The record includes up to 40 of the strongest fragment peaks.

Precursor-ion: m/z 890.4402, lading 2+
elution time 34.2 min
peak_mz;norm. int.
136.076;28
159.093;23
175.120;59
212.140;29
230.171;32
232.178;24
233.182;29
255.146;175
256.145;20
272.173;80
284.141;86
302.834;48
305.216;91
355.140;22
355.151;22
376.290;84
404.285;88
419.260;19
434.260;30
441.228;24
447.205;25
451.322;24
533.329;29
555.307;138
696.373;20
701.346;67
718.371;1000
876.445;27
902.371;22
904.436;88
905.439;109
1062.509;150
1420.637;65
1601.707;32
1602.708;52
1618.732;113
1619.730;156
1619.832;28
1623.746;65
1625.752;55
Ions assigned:
  175.120 y1 +R
  272.173 y2 +P
  555.307 y4 +PW
  718.371 y5 +Y
  904.436 y7 +AD
  404.285 b1 +[TMTpro]-V
  533.329 b2 +E
  876.445 b5 +NND
  1062.509 b7 +AD
  255.146 y2-NH3
  441.228 y3-NH3
  701.346 y5-NH3
  376.290 a1
  256.145 internal PW-CO
  284.141 internal PW
  447.205 internal YPW
  136.076 immonium Y
  159.093 immonium W
  305.216 whole tag
Putative peptide: [TMTpro]-VENNDADYPWPR (almost certain, 99%)
Molecular formula: C73[13C]7H115N19[15N]2O25
Share of listed intensity explained: 70%
Cleavages seen: 7 of 11
From protein: Uroplakin-1b (Upk1b, Q9Z2C6)
Position in protein: 177-188
Observed mass: 1778.866 Da
Residues whose order the peaks leave open: N3-D5, A6-D7, P9-W10

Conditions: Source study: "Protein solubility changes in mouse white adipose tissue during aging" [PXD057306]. organism=Mus musculus. The sample: run type: fraction series; material: white adipose tissue; fraction: basic pH reverse phase fraction 19. Enzyme used for proteolysis: trypsin. Instrument: Q Exactive HF; fragmentation: HCD.